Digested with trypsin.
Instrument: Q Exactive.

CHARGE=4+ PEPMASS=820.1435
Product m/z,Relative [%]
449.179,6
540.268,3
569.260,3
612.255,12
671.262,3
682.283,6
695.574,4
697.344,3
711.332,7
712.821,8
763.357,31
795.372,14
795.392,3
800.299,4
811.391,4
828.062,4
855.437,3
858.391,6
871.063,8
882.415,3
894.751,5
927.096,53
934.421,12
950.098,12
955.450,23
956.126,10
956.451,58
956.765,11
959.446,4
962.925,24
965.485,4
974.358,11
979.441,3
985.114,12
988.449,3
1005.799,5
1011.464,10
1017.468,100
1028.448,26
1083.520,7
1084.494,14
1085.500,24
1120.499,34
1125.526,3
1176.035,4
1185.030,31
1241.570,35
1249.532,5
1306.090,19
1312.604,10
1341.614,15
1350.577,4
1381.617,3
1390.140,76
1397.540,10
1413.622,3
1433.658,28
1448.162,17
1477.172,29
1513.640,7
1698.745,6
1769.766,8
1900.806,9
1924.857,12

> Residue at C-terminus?
H = histidine.

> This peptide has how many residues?
The peptide is 29 residues long.

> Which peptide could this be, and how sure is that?
VKPSSPAELEALMGPKEYTKFC[+71.0371]EEEDAAH
Probability: 90%

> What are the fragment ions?
internal-PAELE 540.268
internal-PSSPAE 569.260
y6+ 671.262
y27++++ 763.357
y28++++ 795.372
y7+ 800.299
y21+++ 828.062
y22+++ 871.063
y23+++ 894.751
y24+++ 927.096
y15++ 934.421
y16++ 962.925
y8+ 974.358
y26+++ 985.114
y27+++ 1017.468
y17++ 1028.448
y19++ 1120.499
y20-H2O++ 1176.035
y20++ 1185.030
y21++ 1241.570
y10+ 1249.532
y22++ 1306.090
y23++ 1341.614
y11+ 1350.577
y24-NH3++ 1381.617
y24++ 1390.140
y25++ 1433.658
y26++ 1477.172
y12+ 1513.640
y16+ 1924.857